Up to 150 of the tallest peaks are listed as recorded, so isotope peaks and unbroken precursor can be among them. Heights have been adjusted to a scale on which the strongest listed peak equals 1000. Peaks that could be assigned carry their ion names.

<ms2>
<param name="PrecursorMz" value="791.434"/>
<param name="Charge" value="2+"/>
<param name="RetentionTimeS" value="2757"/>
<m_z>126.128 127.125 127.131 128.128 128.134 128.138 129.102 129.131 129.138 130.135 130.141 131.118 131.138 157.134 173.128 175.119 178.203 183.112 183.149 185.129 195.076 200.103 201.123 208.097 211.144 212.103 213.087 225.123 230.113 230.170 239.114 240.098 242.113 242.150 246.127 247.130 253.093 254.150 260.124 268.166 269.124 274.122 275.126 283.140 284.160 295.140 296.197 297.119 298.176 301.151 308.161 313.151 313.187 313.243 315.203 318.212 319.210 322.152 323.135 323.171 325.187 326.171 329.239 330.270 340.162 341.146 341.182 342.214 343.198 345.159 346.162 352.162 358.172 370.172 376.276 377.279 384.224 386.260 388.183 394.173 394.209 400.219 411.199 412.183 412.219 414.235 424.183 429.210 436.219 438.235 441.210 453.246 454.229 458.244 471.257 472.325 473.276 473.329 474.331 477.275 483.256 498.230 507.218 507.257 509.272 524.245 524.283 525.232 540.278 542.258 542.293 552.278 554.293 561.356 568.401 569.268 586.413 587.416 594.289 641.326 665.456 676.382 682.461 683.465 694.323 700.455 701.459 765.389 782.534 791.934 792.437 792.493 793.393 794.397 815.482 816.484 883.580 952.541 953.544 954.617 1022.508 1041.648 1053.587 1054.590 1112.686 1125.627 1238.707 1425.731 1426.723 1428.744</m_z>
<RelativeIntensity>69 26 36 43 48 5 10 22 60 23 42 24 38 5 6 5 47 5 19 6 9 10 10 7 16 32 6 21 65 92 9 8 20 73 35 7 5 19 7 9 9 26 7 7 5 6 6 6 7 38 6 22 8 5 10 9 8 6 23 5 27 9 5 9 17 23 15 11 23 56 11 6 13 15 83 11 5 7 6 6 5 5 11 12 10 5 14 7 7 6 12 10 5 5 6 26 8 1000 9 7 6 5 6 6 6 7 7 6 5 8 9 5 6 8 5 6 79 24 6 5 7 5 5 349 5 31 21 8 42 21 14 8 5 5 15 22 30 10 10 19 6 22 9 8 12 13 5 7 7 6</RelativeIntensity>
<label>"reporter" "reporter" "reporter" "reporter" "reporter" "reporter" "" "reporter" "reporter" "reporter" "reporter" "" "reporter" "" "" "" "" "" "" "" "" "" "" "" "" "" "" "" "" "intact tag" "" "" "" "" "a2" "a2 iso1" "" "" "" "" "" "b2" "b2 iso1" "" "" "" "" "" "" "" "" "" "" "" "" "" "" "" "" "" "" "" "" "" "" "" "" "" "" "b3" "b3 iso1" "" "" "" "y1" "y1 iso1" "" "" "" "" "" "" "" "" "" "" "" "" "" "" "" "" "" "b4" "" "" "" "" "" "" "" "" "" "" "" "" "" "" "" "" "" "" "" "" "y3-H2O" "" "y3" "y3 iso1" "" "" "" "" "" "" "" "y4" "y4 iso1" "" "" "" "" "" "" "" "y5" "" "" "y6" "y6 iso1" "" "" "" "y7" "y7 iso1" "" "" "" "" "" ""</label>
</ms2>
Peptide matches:
* C(+57.02)LALATHDNPLK(+229.16) - very likely, 85%
Modified residues: carbamidomethylation on C1 and a TMT 6/10/11-plex tag on K12 | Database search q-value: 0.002 | Protein match: Sarcoplasmic/endoplasmic reticulum calcium ATPase 2 (Atp2a2, O55143) | Protein's organism: Mus musculus | Observed mass: 1580.853 Da | Residues whose order the peaks leave open: C1-L2, P10-L11

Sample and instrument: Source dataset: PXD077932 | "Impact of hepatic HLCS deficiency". In terms of species, the sample is from Mus musculus. Sample details: run type: fraction series; material: liver; genotype: Hlcs floxed; time: 24 h fasted; tmt mix: eGFP-injected control and iCre-injected Hlcs liver knockout; fraction: 14. Enzyme: trypsin. Spectra from Orbitrap Fusion Lumos, fragmentation method HCD.